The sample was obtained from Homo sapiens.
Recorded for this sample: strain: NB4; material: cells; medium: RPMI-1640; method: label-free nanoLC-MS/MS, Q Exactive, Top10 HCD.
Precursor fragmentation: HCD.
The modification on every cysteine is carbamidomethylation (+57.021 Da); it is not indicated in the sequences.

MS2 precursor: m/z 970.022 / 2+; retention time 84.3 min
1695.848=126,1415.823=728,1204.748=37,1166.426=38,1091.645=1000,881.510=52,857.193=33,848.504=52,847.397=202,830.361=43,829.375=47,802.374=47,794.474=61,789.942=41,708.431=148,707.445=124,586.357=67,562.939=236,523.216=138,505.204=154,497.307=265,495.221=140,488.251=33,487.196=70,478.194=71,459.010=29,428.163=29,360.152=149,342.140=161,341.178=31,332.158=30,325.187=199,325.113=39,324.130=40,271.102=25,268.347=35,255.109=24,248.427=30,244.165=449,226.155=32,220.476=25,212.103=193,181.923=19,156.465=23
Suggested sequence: SSGGAYPNIPLSSPLPGVPK picked at isotope +1
Probability correct: 0.90
Calculated monoisotopic mass: 1937.0258 Da
Backbone bonds with an ion: 9 of 19
Fragment matches: {"PN internal": 212.103, "y2-18": 226.155, "y2": 244.165, "b4-18": 271.102, "PNI internal": 325.187, "a5": 332.158, "b5-18": 342.140, "b5": 360.152, "YPNI internal": 488.251, "a6": 495.221, "y5": 497.307, "b6-18": 505.204, "b6": 523.216, "y7": 707.445, "y15^2": 789.942, "y8": 794.474, "b9-18": 829.375, "b9-17": 830.361, "b9": 847.397, "y9": 881.510, "y11": 1091.645, "y12": 1204.748, "y14": 1415.823}